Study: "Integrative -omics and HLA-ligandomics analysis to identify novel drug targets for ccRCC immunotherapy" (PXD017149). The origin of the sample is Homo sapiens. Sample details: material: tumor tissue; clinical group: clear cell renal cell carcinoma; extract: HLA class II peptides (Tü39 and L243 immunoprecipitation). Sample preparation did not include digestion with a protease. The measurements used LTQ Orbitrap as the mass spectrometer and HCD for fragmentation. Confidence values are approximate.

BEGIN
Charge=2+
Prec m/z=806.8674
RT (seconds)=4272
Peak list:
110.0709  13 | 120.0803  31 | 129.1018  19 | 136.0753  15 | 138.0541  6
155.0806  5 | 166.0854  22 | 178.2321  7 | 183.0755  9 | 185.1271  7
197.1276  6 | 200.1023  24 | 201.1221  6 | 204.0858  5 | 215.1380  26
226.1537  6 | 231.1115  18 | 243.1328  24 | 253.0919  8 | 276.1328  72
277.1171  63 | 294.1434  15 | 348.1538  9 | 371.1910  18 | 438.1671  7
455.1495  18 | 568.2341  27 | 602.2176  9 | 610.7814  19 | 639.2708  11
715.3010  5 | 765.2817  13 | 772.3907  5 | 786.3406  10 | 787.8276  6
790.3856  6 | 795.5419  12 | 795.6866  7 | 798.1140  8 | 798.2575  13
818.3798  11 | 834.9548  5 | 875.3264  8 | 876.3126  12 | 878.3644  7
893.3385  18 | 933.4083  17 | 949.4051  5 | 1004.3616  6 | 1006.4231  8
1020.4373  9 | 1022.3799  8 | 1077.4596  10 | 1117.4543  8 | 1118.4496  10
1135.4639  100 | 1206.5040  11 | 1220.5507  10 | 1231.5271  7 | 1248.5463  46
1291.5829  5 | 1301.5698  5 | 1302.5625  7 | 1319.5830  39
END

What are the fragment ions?
110.07 = immonium H; 120.08 = immonium F; 136.08 = immonium Y; 166.09 = y1; 185.13 = int LA; 200.10 = int AQ; 215.14 = a2; 243.13 = b2; 253.09 = int HD; 276.13 = y2-H2O; 277.12 = y2-NH3; 294.14 = y2; 348.15 = y3-NH3; 371.19 = b3; 455.15 = int HDSD; 568.23 = b9(2+); 790.39 = a6; 818.38 = b6; 933.41 = b7; 1020.44 = b8; 1117.45 = b9-H2O; 1118.45 = b9-H2O isotope; 1135.46 = b9; 1220.55 = a10; 1231.53 = b10-NH3; 1248.55 = b10; 1291.58 = a11; 1301.57 = b11-H2O; 1302.56 = b11-NH3; 1319.58 = b11

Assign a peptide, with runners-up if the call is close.
LEQYFHDSDLAQF [99%]